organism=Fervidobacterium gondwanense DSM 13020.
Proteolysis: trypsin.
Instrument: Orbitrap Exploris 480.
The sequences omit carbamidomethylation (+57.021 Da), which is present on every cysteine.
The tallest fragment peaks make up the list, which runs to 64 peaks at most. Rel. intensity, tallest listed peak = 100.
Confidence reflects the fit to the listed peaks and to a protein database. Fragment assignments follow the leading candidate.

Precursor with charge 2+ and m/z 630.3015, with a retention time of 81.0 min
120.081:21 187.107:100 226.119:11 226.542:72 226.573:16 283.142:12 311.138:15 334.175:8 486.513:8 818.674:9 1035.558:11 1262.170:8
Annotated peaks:
| m/z | ion |
|---|---|
| 187.107 | y2 |
| 334.175 | y3 |
| 311.138 | b2 |
| 283.142 | a2 |
| 120.081 | imm F |
Top hit: YFEAQTSVFPA
Confidence in the match: 85%
Could also be: -
PTMs: none
Share of listed intensity explained: 53%
Bond coverage: 3 of 10
Source protein: Endoribonuclease L-PSP (SAMN02745226_00525, A0A1M7S5Q4)
Termini: one end was not made by the enzyme
Residues the ladder does not order: Y1-F2, E3-V8, P10-A11